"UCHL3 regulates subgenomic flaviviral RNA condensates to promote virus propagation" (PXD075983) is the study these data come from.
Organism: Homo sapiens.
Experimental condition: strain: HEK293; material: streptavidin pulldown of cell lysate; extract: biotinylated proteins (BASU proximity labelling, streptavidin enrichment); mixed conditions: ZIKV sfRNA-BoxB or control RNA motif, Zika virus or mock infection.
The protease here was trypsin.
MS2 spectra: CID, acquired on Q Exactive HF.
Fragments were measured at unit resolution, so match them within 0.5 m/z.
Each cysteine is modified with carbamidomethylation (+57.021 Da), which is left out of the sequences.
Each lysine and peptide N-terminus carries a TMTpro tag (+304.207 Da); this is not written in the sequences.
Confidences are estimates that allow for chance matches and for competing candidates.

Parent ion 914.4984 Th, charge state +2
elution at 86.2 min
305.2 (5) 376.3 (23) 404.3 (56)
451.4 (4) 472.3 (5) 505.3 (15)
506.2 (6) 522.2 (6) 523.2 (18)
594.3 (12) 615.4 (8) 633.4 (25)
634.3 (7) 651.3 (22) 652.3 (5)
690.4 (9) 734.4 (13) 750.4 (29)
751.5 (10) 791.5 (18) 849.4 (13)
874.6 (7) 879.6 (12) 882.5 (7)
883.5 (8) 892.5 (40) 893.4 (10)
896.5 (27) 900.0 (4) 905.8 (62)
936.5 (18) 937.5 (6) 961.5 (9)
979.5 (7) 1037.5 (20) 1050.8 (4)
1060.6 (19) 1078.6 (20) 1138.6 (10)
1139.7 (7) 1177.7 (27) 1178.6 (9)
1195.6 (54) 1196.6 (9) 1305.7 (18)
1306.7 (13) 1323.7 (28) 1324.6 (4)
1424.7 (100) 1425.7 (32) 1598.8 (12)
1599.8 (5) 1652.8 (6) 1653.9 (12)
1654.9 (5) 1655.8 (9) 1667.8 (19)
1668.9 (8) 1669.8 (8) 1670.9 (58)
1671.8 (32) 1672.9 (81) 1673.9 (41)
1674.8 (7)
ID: VTQGTTSVVQSFNR (confident)
Modified residues: only the fixed ones
Monoisotopic mass: 1826.9811 Da
Precursor error: +0.6 ppm
Matched intensity: 65%
Cleavages seen: 11 of 13
Observed mass: 1826.982 Da
Residues the ladder does not order: S11-N13
Peak labels:
- 1424.7: y13
- 905.8: prec-H2O^2+
- 404.3: b1
- 1195.6: y11
- 892.5: b6
- 1425.7: y13 isotope
- 750.4: y6
- 1323.7: y12
- 1177.7: b9
- 633.4: b3
- 376.3: a1
- 651.3: y5
- 1078.6: b8
- 1037.5: y9
- 1060.6: b8-H2O
- 936.5: y8
- 523.2: y4
- 1305.7: b10
- 791.5: b5
- 505.3: b2
- 849.4: y7
- 1653.9: b13
- 1138.6: y10
- 751.5: y6 isotope
- 893.4: b6 isotope
- 690.4: b4
- 961.5: b7-H2O
- 1196.6: y11 isotope
- 615.4: b3-H2O
- 874.6: b6-H2O
- 1139.7: y10 isotope
- 979.5: b7
- 937.5: y8 isotope
- 652.3: y5 isotope
- 1654.9: b13 isotope
- 1324.6: y12 isotope